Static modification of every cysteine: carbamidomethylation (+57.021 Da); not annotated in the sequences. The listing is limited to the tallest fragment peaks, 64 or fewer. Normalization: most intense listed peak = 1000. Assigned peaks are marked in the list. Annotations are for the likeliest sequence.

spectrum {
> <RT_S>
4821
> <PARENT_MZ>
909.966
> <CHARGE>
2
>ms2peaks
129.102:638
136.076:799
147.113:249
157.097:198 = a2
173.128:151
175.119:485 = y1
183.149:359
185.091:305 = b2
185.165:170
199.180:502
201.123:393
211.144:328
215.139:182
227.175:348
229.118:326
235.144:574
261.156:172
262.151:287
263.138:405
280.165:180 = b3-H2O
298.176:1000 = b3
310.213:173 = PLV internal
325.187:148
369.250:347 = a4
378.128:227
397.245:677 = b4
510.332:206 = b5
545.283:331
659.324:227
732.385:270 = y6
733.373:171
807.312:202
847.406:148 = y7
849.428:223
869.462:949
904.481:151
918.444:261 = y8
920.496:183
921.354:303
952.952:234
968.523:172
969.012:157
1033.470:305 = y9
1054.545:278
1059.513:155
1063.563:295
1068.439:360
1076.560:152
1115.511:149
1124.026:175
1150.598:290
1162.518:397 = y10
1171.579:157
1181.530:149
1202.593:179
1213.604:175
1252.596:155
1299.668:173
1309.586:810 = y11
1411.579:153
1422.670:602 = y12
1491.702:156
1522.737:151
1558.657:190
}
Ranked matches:
  SPLVIFEDADMQQAVR - probable
Modifications: none | Molecular formula: C79H127N21O26S | Calculated mass: 1817.8982 Da | Share of listed intensity explained: 33% | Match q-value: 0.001 | From protein: 10-formyltetrahydrofolate dehydrogenase (100119020, A0A7M7G7T3) | Position in protein: 678-693 | Species: Nasonia vitripennis | Order not shown by the fragments: S1-P2, M11-V15

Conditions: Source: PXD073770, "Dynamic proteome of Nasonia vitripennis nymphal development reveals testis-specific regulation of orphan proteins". The sample analysed here came from Nasonia vitripennis. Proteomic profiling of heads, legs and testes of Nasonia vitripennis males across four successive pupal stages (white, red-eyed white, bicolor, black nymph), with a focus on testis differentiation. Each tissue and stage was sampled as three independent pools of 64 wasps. Proteins were subjected to digestion with trypsin. Data acquired on Q Exactive HF.